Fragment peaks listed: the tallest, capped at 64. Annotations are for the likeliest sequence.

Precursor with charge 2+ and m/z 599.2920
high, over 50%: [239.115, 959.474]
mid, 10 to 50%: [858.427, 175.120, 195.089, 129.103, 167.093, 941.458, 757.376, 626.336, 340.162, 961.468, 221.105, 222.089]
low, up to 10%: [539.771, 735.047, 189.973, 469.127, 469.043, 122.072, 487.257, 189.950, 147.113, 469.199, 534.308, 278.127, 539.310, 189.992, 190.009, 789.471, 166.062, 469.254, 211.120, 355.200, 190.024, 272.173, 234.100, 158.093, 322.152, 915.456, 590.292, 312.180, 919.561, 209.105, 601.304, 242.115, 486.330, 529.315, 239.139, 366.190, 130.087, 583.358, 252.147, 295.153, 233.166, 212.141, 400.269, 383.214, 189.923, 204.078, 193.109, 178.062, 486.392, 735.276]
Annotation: y1 +R (175.120), y2 +H (312.180), y3 +A (383.214), y5 +GV (539.310), y6 +S (626.336), y7 +M (757.376), y8 +T (858.427), y9 +T (959.474), b2 +TH (239.115), b3 +T (340.162), y1-NH3 (158.093), y2-NH3 (295.153), y3-NH3 (366.190), y9-H2O (941.458), y10-H2O++ (539.771), b2-H2O (221.105), b3-H2O (322.152), a2 (211.120), p-H2O++ (590.292), int. AH (209.105)
Peptide: THTTMSGVAHR
Certainty: near certain
PTMs: none; Formula: C48H80N18O16S; Calculated monoisotopic mass: 1196.5720 Da; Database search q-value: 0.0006; Protein match: Propionyl-CoA carboxylase beta chain, mitochondrial (PCCB, P05166); Position in protein: 249-259; Organism: Homo sapiens; Measured neutral mass: 1196.569 Da; Order not fixed by the main ion series: T1-H2, G7-V8

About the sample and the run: Sample species: Homo sapiens. The sample: strain: HEK293T; material: cells; genotype: SFB tag knock-in at endogenous RIF1 N-terminus; treatment: bait: SFB-RIF1; extract: soluble fraction, tandem affinity purification. Digested with trypsin. The instrument was Q Exactive HF, and the fragmentation method was HCD.